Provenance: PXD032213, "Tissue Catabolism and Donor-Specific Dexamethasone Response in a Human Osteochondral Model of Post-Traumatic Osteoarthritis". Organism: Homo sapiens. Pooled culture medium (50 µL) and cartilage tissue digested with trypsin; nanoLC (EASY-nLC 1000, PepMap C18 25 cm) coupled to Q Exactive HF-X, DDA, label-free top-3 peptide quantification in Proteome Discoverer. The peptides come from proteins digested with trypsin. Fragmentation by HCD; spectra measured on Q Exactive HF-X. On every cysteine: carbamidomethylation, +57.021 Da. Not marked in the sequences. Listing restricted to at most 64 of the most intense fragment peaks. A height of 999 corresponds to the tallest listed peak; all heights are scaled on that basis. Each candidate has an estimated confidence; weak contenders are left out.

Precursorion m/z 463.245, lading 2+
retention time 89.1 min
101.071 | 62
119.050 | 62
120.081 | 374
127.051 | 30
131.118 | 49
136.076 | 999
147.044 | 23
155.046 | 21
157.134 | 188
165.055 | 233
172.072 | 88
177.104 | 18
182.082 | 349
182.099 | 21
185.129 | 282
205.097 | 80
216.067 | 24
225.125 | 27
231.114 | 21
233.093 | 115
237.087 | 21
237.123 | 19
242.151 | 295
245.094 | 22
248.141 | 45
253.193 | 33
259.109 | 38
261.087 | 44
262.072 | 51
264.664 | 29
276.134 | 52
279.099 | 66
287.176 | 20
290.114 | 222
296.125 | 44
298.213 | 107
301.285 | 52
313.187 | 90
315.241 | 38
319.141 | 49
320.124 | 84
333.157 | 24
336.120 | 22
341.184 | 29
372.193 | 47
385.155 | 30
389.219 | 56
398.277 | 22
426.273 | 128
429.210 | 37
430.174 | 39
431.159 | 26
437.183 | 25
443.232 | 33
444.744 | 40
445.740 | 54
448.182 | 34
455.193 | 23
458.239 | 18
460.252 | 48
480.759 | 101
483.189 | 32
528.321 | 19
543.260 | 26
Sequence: LAIQFGNY
Probability: 0.95
Molecular formula: C44H64N10O12
Monoisotopic mass: 924.4705 Da
Explained intensity: 64%
Bond coverage: 5 of 7
From protein: Biglycan (BGN, P21810)
Protein positions: 359-366
Organism: Homo sapiens
Observed mass: 924.475 Da
Termini: one end was not made by the enzyme
Order taken from the database: L1-A2, F5-G6
Annotation: 182.082 is y1, 296.125 is y2, 185.129 is b2, 298.213 is b3, 426.273 is b4, 279.099 is y2-17, 336.120 is y3-17, 483.189 is y4-17, 157.134 is a2, 398.277 is a4, 172.072 is int. GN, 177.104 is int. FG-28, 205.097 is int. FG, 242.151 is int. IQ, 248.141 is int. QF-28, 276.134 is int. QF, 313.187 is int. AIQ, 319.141 is int. FGN, 333.157 is int. QFG, 389.219 is int. IQF, 101.071 is imm Q, 120.081 is imm F, 136.076 is imm Y